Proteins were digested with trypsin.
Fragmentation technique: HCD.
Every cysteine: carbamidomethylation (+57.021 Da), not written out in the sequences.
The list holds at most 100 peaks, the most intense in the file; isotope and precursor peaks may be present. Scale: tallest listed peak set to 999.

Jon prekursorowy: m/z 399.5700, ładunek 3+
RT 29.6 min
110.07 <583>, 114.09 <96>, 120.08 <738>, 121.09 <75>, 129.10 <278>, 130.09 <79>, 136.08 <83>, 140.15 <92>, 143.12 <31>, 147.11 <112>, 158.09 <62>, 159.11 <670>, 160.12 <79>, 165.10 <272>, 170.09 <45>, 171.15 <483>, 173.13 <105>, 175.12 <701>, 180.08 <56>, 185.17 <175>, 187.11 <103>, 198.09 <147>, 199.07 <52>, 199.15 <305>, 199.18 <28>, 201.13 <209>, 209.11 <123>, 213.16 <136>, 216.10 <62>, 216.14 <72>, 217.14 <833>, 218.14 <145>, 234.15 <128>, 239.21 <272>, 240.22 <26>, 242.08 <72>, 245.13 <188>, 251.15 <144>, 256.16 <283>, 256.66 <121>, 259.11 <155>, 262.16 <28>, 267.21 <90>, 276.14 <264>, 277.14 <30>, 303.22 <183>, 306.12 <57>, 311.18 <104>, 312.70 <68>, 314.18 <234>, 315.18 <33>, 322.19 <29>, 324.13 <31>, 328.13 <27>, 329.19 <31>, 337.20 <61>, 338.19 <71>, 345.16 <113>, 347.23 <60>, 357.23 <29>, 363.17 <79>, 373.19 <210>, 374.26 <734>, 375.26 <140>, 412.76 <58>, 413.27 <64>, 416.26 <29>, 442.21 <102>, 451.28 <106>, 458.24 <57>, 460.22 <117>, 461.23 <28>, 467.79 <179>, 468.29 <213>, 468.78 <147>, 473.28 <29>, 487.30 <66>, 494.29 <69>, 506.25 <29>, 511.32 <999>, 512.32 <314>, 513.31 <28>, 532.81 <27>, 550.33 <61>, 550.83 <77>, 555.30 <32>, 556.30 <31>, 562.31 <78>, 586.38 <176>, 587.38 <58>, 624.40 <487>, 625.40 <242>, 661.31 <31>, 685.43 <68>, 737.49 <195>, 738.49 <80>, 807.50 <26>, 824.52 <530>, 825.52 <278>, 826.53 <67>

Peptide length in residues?
Length: 10 residues.

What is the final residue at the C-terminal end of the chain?
R (arginine).

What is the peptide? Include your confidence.
#1 PFQSIIHAKR, almost certain

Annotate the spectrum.
H immonium (110.07); F immonium (120.08); F immonium iso1 (121.09); y1-NH3 (158.09); int SI-CO (173.13); y1 (175.12); int QS-H2O (198.09); int SI (201.13); int HA (209.11); int QS (216.10); a2 (217.14); a2 iso1 (218.14); b2 (245.13); int IH (251.15); y4++ (256.16); y4++ iso1 (256.66); int FQ (276.14); int FQ iso1 (277.14); y2 (303.22); int QSI-H2O (311.18); y5++ (312.70); int IHA (322.19); int QSI (329.19); int HAK (337.20); int FQS-H2O (345.16); y3-NH3 (357.23); int FQS (363.17); b3 (373.19); y3 (374.26); y3 iso1 (375.26); y7++ (412.76); b4-H2O (442.21); b4 (460.22); b4 iso1 (461.23); y8-H2O++ (467.79); y8-H2O++ iso1 (468.29); y4-NH3 (494.29); y4 (511.32); y4 iso1 (512.32); y9++ (550.33); y9++ iso1 (550.83); b5-H2O (555.30); y5 (624.40); y5 iso1 (625.40); y6 (737.49); y6 iso1 (738.49); y7 (824.52); y7 iso1 (825.52); y7 iso2 (826.53)

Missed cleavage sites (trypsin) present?
Total missed: 1 (after K9).

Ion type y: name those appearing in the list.
y1, y2, y3, y4, y5, y6, y7 and y9.

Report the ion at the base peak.
That's y4 at m/z 511.32, in other words the last 4 residues (HAKR), charge 1+.